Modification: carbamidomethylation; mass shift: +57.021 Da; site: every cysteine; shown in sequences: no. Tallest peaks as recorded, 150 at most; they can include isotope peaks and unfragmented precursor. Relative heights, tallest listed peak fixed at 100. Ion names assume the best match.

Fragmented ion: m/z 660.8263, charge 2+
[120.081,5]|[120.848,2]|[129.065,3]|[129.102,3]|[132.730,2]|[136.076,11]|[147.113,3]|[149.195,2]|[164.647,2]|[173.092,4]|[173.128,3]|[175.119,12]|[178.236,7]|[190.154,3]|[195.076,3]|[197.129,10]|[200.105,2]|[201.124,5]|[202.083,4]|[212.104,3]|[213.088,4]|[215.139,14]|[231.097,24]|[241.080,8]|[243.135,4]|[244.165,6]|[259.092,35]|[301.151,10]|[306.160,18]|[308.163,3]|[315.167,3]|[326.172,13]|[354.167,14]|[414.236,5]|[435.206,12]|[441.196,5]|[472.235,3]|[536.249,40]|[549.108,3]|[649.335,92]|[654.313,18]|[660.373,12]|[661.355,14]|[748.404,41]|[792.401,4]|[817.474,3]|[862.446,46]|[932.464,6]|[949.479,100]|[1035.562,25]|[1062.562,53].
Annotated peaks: y1 +R at 175.119 | y2 +M at 306.160 | y3 +Q(+0.98) at 435.206 | y4 +T at 536.249 | y5 +L at 649.335 | y6 +V at 748.404 | y7 +N at 862.446 | y8 +S at 949.479 | y9 +L at 1062.562 | b2 +EE at 259.092 | b2-H2O at 241.080 | b3-H2O at 354.167 | b4-H2O at 441.196 | b6-H2O at 654.313 | a2 at 231.097 | int LS-CO at 173.128 | int LT-H2O at 197.129 | int LS at 201.124 | int SN at 202.083 | int LT at 215.139 | int EL at 243.135 | int SNV at 301.151 | int LSN at 315.167 | int LSNV at 414.236
Best match: EELSNVLTQ(+0.98)MR (confidence 99%)
Elemental formula: C54H93N15O21S; Monoisotopic mass: 1319.6391 Da; Intensity explained: 79%; Bond coverage: 9 of 10; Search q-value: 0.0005; Order not fixed by the main ion series: none

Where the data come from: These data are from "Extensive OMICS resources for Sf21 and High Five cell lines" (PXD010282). The study's record names Spodoptera frugiperda and Trichoplusia ni. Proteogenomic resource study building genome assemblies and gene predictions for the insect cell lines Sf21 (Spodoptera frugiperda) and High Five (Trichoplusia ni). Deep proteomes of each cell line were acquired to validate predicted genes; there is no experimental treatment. Sample details: strain: High Five; material: cells; extract: tryptic peptides, high pH reversed-phase prefractionated; method: MaxQuant Andromeda peak list, HCD FTMS. The proteins had been digested by trypsin. The software merged each recognised isotope cluster into one peak at charge 1.